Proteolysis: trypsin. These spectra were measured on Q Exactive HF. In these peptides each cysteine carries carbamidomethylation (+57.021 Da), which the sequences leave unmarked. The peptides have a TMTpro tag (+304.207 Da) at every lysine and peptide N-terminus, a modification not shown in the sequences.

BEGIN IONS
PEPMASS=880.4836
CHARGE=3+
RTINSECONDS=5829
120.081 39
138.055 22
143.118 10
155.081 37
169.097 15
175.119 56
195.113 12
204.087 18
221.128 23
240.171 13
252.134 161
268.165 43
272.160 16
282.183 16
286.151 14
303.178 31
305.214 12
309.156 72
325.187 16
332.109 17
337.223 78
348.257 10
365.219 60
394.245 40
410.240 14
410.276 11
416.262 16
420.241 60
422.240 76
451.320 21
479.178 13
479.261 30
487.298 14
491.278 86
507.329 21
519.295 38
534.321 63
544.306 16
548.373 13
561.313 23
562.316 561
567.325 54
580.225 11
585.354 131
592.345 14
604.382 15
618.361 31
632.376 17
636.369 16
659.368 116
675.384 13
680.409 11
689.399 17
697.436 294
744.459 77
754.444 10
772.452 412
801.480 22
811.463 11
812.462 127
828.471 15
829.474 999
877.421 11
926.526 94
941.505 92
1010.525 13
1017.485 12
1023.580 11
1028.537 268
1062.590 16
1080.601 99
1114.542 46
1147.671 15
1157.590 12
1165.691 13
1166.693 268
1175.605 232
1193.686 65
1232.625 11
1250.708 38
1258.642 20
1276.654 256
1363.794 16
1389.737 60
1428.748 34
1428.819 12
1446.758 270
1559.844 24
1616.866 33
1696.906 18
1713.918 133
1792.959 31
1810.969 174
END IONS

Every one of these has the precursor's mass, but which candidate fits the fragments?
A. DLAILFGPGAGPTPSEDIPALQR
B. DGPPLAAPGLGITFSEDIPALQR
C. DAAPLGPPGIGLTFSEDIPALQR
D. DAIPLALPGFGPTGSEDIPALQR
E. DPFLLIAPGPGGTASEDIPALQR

DAAPLGPPGIGLTFSEDIPALQR, listed as C. Matches (b and y ions) = 9 for A, 22 for B, 28 for C, 10 for D and 9 for E.

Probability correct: 99%
Peak identities: 829.474 [b6+] | 562.316 [b3+] | 772.452 [b5+] | 697.436 [y6+] | 1446.758 [y13+] | 1028.537 [y9+] | 1276.654 [y11+] | 1175.605 [y10+] | 1810.969 [y17+] | 252.134 [internal-GPP] | 1713.918 [y16+] | 812.462 [y7+] | 659.368 [b4+] | 1080.601 [b9+] | 926.526 [b7+] | 941.505 [y8+] | 491.278 [b2+] | 744.459 [a5+] | 422.240 [internal-PPGIG] | 309.156 [internal-GPPG] | 1193.686 [b10+] | 534.321 [a3+] | 1389.737 [y12+] | 420.241 [b1+] | 365.219 [internal-PLGP] | 175.119 [y1+] | 567.325 [y5-NH3+] | 268.165 [internal-PLG] | 120.081 [F immonium] | 1250.708 [b11+] | 519.295 [internal-PLGPPG] | 155.081 [internal-GP] | 1428.748 [y13-H2O+] | 1616.866 [y15+] | 1792.959 [y17-H2O+] | 303.178 [y2+] | 1559.844 [y14+] | 801.480 [a6+] | 1258.642 [y11-H2O+] | 332.109 [internal-SED] | 1062.590 [b9-H2O+] | 325.187 [internal-PGIG] | 1363.794 [b12+] | 416.262 [y3+] | 544.306 [b3-H2O+] | 272.160 [internal-GLT] | 282.183 [internal-APL] | 169.097 [internal-AP] | 410.240 [internal-PALQ] | 487.298 [y4+] | 286.151 [y2-NH3+] | 1165.691 [a10+] | 1010.525 [y9-H2O+] | 479.178 [internal-FSED] | 305.214 [cleaved tag] | 1157.590 [y10-H2O+] | 195.113 [internal-PP] | 1023.580 [b8+] | 811.463 [b6-H2O+] | 680.409 [y6-NH3+] | 754.444 [b5-H2O+]